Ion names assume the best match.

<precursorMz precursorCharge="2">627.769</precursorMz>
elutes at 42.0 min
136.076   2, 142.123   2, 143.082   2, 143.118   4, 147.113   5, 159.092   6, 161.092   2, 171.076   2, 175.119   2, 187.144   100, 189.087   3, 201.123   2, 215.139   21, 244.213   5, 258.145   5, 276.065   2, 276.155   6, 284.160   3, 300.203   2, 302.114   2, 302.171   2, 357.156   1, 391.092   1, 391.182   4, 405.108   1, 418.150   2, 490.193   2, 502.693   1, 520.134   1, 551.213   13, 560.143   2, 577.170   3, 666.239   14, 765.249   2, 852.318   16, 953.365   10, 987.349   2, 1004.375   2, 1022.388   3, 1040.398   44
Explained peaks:
147.11,y1 +K
276.16,y2 +E
391.18,y3 +D
551.21,y4 +C[+57.0215]
666.24,y5 +D
852.32,y6 +W
953.37,y7 +T
1040.40,y8 +S
215.14,b2 +TL
302.17,b3 +S
258.15,y2-H2O
418.15,y6-NH3++
1022.39,y8-H2O
284.16,b3-H2O
187.14,a2
161.09,ST-CO internal
171.08,ST-H2O internal
189.09,ST internal
201.12,LS internal
276.07,DC[+57.0215] internal
302.11,WD internal
391.09,DC[+57.0215]D internal
405.11,C[+57.0215]DE internal
490.19,STWD internal
520.13,DC[+57.0215]DE internal
577.17,WDC[+57.0215]D internal
159.09,W immonium
Best candidate: TLSTWDC[+57.0215]DEK
Conf.: very high, 99%
Modified residues: carbamidomethylation on C7
Elemental formula: C52H79N13O21S
Theoretical neutral mass: 1253.5234 Da
Cleavages seen: 8 of 9
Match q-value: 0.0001
Organism: Entamoeba histolytica
Order not fixed by the main ion series: T1-L2

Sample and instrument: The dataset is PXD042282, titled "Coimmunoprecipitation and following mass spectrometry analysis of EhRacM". Derived from Entamoeba histolytica HM-1:IMSS. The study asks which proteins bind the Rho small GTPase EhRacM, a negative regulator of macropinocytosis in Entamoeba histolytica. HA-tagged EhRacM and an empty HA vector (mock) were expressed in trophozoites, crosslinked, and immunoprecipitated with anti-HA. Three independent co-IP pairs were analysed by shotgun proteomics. Sample conditions: strain: HM-1:IMSS; material: trophozoites; genotype: empty vector (pEhEx-HA mock); treatment: DSP crosslinking; medium: BIS medium; extract: anti-HA co-immunoprecipitation eluate. The protease used was trypsin. Spectra were acquired on Orbitrap Fusion Lumos.